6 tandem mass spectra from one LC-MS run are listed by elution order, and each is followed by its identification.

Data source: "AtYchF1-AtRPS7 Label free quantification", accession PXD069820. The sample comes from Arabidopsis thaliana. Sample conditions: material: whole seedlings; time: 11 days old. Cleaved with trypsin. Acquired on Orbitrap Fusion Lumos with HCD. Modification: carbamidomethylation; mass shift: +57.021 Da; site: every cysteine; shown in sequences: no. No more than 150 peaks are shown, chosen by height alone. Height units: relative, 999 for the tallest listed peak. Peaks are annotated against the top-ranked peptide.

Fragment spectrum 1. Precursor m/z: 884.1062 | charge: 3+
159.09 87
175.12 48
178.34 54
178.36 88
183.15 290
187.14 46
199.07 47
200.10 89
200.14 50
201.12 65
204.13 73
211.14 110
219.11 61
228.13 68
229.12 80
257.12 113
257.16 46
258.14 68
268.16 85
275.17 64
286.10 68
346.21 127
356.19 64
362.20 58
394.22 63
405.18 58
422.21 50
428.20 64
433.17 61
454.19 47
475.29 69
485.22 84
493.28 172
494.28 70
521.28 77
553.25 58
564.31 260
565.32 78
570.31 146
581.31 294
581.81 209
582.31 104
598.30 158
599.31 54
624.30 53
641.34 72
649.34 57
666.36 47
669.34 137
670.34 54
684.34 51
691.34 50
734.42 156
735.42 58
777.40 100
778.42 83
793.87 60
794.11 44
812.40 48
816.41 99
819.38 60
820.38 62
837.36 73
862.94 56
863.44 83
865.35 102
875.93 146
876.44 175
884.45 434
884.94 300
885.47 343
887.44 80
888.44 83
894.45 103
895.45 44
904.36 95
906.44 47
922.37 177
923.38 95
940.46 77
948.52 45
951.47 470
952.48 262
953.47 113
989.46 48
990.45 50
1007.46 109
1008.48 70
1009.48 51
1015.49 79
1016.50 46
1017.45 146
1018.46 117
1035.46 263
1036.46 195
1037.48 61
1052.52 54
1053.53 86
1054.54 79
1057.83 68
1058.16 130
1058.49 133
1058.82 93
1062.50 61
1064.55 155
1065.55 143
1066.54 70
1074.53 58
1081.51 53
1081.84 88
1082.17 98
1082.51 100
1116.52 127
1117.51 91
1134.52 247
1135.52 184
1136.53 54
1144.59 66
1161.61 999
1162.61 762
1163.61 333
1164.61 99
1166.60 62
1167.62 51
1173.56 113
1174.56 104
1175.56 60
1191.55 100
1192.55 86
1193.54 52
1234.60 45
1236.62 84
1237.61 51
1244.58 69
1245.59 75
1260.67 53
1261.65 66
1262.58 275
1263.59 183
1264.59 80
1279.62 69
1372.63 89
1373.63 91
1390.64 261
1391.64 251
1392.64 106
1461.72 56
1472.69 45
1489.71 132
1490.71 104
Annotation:
275.17	y2
346.21	y3
493.28	y4
564.31	y5
734.42	y7
894.45	y8
951.47	y9
1064.55	y10
1161.61	y11
581.31	y11++
1260.67	y12
865.35	b8
433.17	b8++
922.37	b9
1035.46	b10
1134.52	b11
1191.55	b12
1262.58	b13
1390.64	b14
1489.71	b15
793.87	b16++
257.16	y2-H2O
258.14	y2-NH3
1144.59	y11-NH3
199.07	b2-H2O
286.10	b3-H2O
904.36	b9-H2O
1017.45	b10-H2O
1116.52	b11-H2O
1244.58	b13-H2O
1372.63	b14-H2O
1472.69	b15-NH3
837.36	a8
1007.46	a10
1461.72	a15
183.15	internal-PL-CO
200.10	internal-AQ
200.14	internal-QV-CO
211.14	internal-PL
219.11	internal-AF
228.13	internal-QV
257.12	internal-GAQ
268.16	internal-PLG
356.19	internal-VGAQ
428.20	internal-PLGC
485.22	internal-PLGCG
598.30	internal-PLGCGI
494.28	y4 isotope
565.32	y5 isotope
581.81	y11++ isotope
582.31	y11++ 2nd isotope
599.31	internal-PLGCGI isotope
735.42	y7 isotope
895.45	y8 isotope
923.38	b9 isotope
952.48	y9 isotope
953.47	y9 2nd isotope
1008.48	a10 isotope
1009.48	a10 2nd isotope
1018.46	b10-H2O isotope
1036.46	b10 isotope
1065.55	y10 isotope
1117.51	b11-H2O isotope
1135.52	b11 isotope
1136.53	b11 2nd isotope
1162.61	y11 isotope
1163.61	y11 2nd isotope
1164.61	y11 3rd isotope
1192.55	b12 isotope
1193.54	b12 2nd isotope
1263.59	b13 isotope
1264.59	b13 2nd isotope
1373.63	b14-H2O isotope
1391.64	b14 isotope
1392.64	b14 2nd isotope
1490.71	b15 isotope
Leading candidate: ESSFYGGHGIVGAQVPLGCGIAFAQK 0.99

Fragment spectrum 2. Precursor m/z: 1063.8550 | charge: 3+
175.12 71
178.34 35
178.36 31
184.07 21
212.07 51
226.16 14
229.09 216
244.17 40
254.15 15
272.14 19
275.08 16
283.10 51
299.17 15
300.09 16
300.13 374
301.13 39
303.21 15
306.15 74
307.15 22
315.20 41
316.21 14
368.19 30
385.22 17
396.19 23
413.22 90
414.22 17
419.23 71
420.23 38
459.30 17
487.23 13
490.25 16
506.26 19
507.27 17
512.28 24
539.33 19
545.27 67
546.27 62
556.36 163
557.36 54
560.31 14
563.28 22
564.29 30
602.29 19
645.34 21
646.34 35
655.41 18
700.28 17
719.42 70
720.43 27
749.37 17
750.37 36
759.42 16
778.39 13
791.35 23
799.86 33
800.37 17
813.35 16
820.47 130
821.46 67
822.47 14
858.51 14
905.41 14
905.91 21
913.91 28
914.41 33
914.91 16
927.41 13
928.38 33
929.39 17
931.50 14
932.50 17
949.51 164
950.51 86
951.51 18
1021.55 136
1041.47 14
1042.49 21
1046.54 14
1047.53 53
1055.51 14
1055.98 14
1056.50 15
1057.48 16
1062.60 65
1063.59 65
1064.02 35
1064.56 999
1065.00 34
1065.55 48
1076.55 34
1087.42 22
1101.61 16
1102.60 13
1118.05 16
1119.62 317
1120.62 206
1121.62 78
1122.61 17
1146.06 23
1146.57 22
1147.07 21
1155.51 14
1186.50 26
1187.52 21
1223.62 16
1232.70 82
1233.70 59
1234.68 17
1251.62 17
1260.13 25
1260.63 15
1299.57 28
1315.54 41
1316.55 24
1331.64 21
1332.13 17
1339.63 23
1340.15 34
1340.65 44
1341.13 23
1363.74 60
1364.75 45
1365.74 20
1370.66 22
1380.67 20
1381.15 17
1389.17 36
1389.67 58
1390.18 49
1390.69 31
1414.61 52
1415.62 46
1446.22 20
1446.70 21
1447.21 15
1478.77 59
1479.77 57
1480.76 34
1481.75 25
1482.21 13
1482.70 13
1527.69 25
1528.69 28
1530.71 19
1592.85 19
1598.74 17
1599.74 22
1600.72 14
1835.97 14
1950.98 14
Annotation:
175.12	y1
303.21	y2
459.30	y4
556.36	y5
719.42	y6
820.47	y7
949.51	y8
1119.62	y10
560.31	y10++
1232.70	y11
1363.74	y12
1478.77	y13
1146.06	y20++
1339.63	y23++
1389.17	y24++
229.09	b2
300.13	b3
413.22	b4
512.28	b5
799.86	b14++
913.91	b16++
539.33	y5-NH3
931.50	y8-H2O
1101.61	y10-H2O
1380.67	y24-NH3++
212.07	b2-NH3
283.10	b3-NH3
396.19	b4-NH3
791.35	b14-NH3++
272.14	a3
385.22	a4
254.15	internal-PGV
275.08	internal-CN
299.17	internal-NAI
487.23	internal-IVCN
301.13	b3 isotope
414.22	b4 isotope
557.36	y5 isotope
720.43	y6 isotope
800.37	b14++ isotope
914.41	b16++ isotope
950.51	y8 isotope
1120.62	y10 isotope
1121.62	y10 2nd isotope
1122.61	y10 3rd isotope
1146.57	y20++ isotope
1147.07	y20++ 2nd isotope
1233.70	y11 isotope
1364.75	y12 isotope
1389.67	y24++ isotope
1390.18	y24++ 2nd isotope
1390.69	y24++ 3rd isotope
1479.77	y13 isotope
1480.76	y13 2nd isotope
Leading candidate: NNAIVCNIGHFDNEIDMLGLETYPGVKR 0.99

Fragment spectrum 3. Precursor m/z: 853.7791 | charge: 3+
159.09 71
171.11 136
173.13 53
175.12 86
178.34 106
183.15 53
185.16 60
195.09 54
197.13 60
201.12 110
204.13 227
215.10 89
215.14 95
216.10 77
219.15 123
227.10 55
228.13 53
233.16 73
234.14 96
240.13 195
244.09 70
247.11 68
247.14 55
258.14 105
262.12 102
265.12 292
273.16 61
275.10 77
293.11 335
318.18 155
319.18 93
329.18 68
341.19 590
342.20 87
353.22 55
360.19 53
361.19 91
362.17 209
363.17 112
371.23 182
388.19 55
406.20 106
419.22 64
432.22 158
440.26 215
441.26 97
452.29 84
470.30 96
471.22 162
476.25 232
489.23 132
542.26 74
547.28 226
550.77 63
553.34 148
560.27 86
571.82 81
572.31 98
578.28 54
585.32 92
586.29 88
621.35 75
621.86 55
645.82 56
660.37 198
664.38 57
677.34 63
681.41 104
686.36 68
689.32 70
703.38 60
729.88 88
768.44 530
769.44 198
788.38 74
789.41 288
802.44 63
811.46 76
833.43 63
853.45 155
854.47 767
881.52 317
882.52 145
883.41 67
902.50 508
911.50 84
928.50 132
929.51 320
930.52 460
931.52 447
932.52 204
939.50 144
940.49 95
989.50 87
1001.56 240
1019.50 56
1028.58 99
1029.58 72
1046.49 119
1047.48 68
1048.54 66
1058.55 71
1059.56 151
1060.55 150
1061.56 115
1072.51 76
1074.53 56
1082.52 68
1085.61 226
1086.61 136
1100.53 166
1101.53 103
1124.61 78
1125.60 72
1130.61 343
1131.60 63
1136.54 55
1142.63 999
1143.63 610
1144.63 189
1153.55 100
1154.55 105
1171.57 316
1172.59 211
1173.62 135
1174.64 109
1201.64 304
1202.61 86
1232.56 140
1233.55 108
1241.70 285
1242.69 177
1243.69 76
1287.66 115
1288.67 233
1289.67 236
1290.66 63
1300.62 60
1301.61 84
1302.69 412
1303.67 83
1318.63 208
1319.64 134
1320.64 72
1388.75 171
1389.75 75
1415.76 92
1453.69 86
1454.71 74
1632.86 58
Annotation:
204.13	y2
341.19	y3
440.26	y4
553.34	y5
681.41	y6
768.44	y7
881.52	y8
1028.58	y9
1085.61	y10
1142.63	y11
571.82	y11++
1241.70	y12
621.35	y12++
1388.75	y13
258.14	b2
371.23	b3
470.30	b4
585.32	b5
686.36	b6
1100.53	b11
550.77	b11++
1171.57	b12
586.29	b12++
1318.63	b13
664.38	y6-NH3
1124.61	y11-H2O
240.13	b2-H2O
353.22	b3-H2O
452.29	b4-H2O
1082.52	b11-H2O
1153.55	b12-H2O
1154.55	b12-NH3
1300.62	b13-H2O
1301.61	b13-NH3
244.09	internal-AGD
262.12	internal-GGF
318.18	internal-AFV
329.18	internal-LSQ
361.19	internal-FVGG
476.25	internal-FLSQ
342.20	y3 isotope
441.26	y4 isotope
621.86	y12++ isotope
769.44	y7 isotope
882.52	y8 isotope
1029.58	y9 isotope
1086.61	y10 isotope
1101.53	b11 isotope
1125.60	y11-H2O isotope
1143.63	y11 isotope
1144.63	y11 2nd isotope
1242.69	y12 isotope
1243.69	y12 2nd isotope
1319.64	b13 isotope
1320.64	b13 2nd isotope
1389.75	y13 isotope
Leading candidate: EKLVDTNGAGDAFVGGFLSQLVHGK 0.99

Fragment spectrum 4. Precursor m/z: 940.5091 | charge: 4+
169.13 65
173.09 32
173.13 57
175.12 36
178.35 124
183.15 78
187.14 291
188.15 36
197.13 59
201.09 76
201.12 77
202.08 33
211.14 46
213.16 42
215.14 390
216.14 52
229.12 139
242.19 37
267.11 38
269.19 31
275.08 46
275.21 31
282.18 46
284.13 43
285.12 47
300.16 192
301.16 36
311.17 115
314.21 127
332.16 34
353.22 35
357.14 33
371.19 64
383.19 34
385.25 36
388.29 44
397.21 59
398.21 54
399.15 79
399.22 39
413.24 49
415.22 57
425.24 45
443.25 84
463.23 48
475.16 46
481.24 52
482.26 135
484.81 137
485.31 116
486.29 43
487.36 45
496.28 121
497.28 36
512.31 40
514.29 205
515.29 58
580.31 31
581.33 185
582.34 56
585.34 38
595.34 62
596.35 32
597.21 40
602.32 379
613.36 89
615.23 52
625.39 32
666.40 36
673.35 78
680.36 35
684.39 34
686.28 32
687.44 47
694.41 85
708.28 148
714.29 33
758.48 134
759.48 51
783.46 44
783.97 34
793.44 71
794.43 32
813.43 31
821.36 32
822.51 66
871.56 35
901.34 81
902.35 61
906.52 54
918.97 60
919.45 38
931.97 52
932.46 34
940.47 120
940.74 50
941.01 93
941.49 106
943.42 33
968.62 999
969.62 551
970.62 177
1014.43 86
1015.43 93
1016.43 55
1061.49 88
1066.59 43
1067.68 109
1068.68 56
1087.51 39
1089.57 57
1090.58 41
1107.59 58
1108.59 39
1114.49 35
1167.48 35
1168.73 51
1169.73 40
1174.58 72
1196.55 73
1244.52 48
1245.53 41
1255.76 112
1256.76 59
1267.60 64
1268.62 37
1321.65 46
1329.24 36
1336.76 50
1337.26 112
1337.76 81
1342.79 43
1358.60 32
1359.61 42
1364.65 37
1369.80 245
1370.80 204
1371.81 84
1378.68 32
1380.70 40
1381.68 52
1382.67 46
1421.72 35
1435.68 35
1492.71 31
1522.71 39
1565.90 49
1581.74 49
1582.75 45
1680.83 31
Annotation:
275.21	y2
388.29	y3
487.36	y4
687.44	y6
758.48	y7
871.56	y8
968.62	y9
484.81	y9++
1067.68	y10
1168.73	y11
1255.76	y12
1369.80	y13
783.46	y15++
1336.76	y25++
215.14	b2
314.21	b3
443.25	b4
514.29	b5
613.36	b6
813.43	b8
1087.51	b10
197.13	b2-H2O
425.24	b4-H2O
496.28	b5-H2O
595.34	b6-H2O
931.97	b17-NH3++
187.14	a2
486.29	a5
173.09	internal-EA-CO
173.13	internal-IS-CO
183.15	internal-PI-CO
201.09	internal-EA
201.12	internal-IS
202.08	internal-SN
211.14	internal-PI
213.16	internal-LV
229.12	internal-VE
242.19	internal-LK
275.08	internal-NC
282.18	internal-PIA
300.16	internal-VEA
311.17	internal-NPV
353.22	internal-PIAA
371.19	internal-EAVA
399.22	internal-VEAV
413.24	internal-LVEA
475.16	internal-AENC
482.26	internal-PIAAE
581.33	internal-PIAAEV
188.15	a2 isotope
216.14	b2 isotope
301.16	internal-VEA isotope
485.31	y9++ isotope
497.28	b5-H2O isotope
515.29	b5 isotope
582.34	internal-PIAAEV isotope
596.35	b6-H2O isotope
759.48	y7 isotope
969.62	y9 isotope
970.62	y9 2nd isotope
1068.68	y10 isotope
1169.73	y11 isotope
1256.76	y12 isotope
1337.26	y25++ isotope
1337.76	y25++ 2nd isotope
1370.80	y13 isotope
1371.81	y13 2nd isotope
Leading candidate: TLVEAVAENCPNAFIHIISNPVNSTVPIAAEVLKK 0.99

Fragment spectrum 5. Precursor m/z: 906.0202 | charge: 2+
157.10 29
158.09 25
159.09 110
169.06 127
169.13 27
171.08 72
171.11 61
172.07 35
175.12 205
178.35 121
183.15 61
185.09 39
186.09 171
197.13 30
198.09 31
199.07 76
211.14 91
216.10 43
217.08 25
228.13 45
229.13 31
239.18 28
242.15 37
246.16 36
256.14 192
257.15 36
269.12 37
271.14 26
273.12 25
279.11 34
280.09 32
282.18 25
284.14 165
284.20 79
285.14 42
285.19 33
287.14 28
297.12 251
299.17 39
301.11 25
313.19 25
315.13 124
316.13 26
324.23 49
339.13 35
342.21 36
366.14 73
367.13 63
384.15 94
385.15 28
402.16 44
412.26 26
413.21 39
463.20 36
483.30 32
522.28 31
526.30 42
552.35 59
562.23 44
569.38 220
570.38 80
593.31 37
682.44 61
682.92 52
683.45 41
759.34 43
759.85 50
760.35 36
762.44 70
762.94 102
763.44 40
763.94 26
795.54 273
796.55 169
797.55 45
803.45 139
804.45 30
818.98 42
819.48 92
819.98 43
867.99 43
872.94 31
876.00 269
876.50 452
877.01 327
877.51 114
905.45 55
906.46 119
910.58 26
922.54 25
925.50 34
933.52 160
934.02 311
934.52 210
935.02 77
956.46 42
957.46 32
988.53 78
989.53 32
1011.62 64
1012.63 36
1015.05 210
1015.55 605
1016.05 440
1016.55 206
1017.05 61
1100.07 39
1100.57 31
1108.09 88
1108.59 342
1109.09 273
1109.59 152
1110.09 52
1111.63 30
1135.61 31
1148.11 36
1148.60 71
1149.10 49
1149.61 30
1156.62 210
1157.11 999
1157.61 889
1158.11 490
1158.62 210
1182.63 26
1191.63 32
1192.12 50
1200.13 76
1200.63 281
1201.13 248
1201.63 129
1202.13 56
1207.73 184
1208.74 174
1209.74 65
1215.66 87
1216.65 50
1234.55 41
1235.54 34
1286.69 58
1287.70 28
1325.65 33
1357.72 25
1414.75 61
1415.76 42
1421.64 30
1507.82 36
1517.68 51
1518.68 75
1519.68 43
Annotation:
522.28	y4
593.31	y5
803.45	y7
988.53	y9
1215.66	y12
1286.69	y13
1357.72	y14
1414.75	y15
171.11	b2
284.20	b3
804.45	y7 isotope
989.53	y9 isotope
1216.65	y12 isotope
1287.70	y13 isotope
Leading candidate: VAILGAAGGIGQPLAMLMK 0.90
Likely co-fragmented peptide: EGQSPWYDNLCRPVTDLLPLIAR/3 at m/z 905.13, with y1 175.12, y2 246.16, b3 315.13, b4 402.16, y5 569.38, y7 795.54, y9 1011.62, y11 1207.73

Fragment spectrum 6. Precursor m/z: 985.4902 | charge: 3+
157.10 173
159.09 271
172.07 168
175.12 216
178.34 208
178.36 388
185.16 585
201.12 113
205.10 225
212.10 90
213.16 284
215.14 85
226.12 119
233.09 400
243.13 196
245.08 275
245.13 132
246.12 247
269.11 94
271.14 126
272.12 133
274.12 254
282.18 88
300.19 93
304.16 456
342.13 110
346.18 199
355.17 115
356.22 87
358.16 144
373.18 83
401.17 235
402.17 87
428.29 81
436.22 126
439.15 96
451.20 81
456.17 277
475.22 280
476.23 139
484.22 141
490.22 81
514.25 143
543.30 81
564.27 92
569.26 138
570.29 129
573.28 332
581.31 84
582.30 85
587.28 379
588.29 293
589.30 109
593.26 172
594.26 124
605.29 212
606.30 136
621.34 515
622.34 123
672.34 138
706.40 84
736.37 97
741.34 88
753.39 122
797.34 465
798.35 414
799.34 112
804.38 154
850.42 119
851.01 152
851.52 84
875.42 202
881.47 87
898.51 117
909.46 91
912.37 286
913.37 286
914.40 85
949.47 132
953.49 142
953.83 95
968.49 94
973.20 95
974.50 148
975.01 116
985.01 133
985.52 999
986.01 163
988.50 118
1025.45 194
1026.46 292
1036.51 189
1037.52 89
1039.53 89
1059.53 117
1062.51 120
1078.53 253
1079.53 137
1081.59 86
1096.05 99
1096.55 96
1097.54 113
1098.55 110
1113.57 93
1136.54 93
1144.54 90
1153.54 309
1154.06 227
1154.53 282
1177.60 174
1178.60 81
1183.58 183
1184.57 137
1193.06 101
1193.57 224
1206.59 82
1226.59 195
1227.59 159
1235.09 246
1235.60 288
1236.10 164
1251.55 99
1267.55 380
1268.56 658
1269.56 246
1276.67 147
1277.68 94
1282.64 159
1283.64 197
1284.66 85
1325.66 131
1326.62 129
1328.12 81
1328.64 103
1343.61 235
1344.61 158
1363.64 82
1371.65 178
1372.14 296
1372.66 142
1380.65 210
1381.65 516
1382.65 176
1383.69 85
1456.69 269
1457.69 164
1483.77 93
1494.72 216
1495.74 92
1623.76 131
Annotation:
436.22	y4
573.28	y5
672.34	y6
898.51	y8
881.47	y16++
974.50	y17++
1096.05	y19++
1235.09	y21++
1328.12	y22++
1371.65	y23++
213.16	b2
300.19	b3
201.12	y2-NH3
1144.54	y20-H2O++
1226.59	y21-NH3++
282.18	b3-H2O
185.16	a2
159.09	imm W
975.01	y17++ isotope
1096.55	y19++ isotope
1235.60	y21++ isotope
1236.10	y21++ 2nd isotope
1372.14	y23++ isotope
Leading candidate: LVSWYDNEWGYSSRVVDLIVHMSKA 0.90
Likely co-fragmented peptide: GVDEIICFSVNDPFVMK/2 at m/z 985.48, with b2 157.10, b3 272.12, b4 401.17, b5 514.25, y5 621.34, y6 736.37, y8 949.47, y9 1036.51, y10 1183.58, y11 1343.61, y12 1456.69